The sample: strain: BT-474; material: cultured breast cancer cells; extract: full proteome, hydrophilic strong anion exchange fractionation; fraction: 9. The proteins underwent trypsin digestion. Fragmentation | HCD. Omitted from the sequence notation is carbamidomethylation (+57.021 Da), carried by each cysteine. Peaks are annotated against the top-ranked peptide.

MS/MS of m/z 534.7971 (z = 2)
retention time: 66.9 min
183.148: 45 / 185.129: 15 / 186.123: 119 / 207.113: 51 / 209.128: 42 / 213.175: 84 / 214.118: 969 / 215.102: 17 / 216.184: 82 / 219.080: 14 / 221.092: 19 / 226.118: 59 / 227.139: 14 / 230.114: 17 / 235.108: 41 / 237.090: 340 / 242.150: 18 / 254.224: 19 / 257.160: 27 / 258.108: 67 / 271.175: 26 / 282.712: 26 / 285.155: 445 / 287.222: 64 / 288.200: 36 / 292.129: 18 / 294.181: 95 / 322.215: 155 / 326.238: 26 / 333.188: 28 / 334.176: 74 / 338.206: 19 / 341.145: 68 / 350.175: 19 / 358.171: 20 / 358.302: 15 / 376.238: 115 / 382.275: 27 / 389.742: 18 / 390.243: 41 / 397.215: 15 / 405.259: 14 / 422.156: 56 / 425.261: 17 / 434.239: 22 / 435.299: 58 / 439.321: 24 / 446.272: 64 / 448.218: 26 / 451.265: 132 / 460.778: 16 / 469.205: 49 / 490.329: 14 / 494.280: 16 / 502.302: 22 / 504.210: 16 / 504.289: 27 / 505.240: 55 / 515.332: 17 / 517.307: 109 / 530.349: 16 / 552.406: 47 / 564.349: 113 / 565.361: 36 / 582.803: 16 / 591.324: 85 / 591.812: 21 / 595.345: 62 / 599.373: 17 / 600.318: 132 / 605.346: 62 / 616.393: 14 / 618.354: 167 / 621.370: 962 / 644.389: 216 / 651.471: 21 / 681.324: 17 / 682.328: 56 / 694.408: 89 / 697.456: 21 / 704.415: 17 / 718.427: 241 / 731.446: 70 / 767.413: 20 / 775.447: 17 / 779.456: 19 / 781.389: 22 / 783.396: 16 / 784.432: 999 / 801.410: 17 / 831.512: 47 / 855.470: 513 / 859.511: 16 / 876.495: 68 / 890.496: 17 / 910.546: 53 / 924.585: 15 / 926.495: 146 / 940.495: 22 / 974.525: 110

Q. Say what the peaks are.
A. 288.200 y2, 451.265 y3, 564.349 y4, 621.370 y5, 784.432 y6, 855.470 y7, 214.118 b2, 285.155 b3, 448.218 b4, 505.240 b5, 781.389 b7, 271.175 y2-NH3, 434.239 y3-NH3, 767.413 y6-NH3, 600.318 b6-H2O, 186.123 a2, 257.160 a3, 185.129 internal LA, 207.113 internal AY-CO, 221.092 internal YG, 235.108 internal AY, 292.129 internal AYG, 334.176 internal YGL

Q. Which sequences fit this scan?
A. [+43.0058]-GLAYGLYLR
Certainty: secure

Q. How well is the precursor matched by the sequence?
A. Theory gives m/z 534.7955; the error is then +3.1 ppm.

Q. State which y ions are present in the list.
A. y2, y3, y4, y5, y6 and y7.

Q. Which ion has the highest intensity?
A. You are looking at y6 at m/z 784.432, which corresponds to the last 6 residues (YGLYLR), charge 1+.